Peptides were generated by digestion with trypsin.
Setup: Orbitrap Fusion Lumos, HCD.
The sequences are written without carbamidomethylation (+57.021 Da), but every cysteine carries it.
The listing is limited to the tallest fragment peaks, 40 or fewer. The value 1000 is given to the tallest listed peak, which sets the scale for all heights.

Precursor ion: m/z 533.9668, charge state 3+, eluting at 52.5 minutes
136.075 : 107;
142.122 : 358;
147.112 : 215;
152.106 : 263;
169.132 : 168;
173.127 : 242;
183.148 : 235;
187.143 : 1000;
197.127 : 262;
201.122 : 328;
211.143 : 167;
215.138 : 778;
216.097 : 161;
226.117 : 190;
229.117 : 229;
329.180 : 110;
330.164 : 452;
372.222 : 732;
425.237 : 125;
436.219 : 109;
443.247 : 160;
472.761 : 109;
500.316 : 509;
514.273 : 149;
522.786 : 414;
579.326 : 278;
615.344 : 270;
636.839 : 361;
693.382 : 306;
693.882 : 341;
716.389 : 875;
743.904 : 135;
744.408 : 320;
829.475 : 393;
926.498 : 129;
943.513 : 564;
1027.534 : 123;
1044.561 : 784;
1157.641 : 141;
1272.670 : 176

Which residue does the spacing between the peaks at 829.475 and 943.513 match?
Taking the difference yields 114.038, in agreement with asparagine (N), residue mass 114.043.

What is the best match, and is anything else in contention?
LTLDITNLTDKPQK (very strong)

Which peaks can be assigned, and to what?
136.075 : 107 [none];
142.122 : 358 [none];
147.112 : 215 [y1];
152.106 : 263 [none];
169.132 : 168 [none];
173.127 : 242 [none];
183.148 : 235 [none];
187.143 : 1000 [a2];
197.127 : 262 [b2-H2O];
201.122 : 328 [int LD-CO];
211.143 : 167 [none];
215.138 : 778 [b2];
216.097 : 161 [int TN];
226.117 : 190 [int PQ];
229.117 : 229 [int LD];
329.180 : 110 [int ITN];
330.164 : 452 [int TLD];
372.222 : 732 [y3];
425.237 : 125 [b4-H2O];
436.219 : 109 [none];
443.247 : 160 [b4];
472.761 : 109 [none];
500.316 : 509 [y4];
514.273 : 149 [y9-NH3++];
522.786 : 414 [y9++];
579.326 : 278 [y10++];
615.344 : 270 [y5];
636.839 : 361 [y11++];
693.382 : 306 [y12++];
693.882 : 341 [y12++ 13C];
716.389 : 875 [y6];
743.904 : 135 [y13++];
744.408 : 320 [none];
829.475 : 393 [y7];
926.498 : 129 [none];
943.513 : 564 [y8];
1027.534 : 123 [y9-NH3];
1044.561 : 784 [y9];
1157.641 : 141 [y10];
1272.670 : 176 [y11]

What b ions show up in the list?
b2 and b4.

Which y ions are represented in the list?
y1, y3, y4, y5, y6, y7, y8, y9, y10, y11, y12 and y13.

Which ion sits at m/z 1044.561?
The peak at m/z 1044.561 is the ion y9, which here means the last 9 residues (TNLTDKPQK), charge 1+.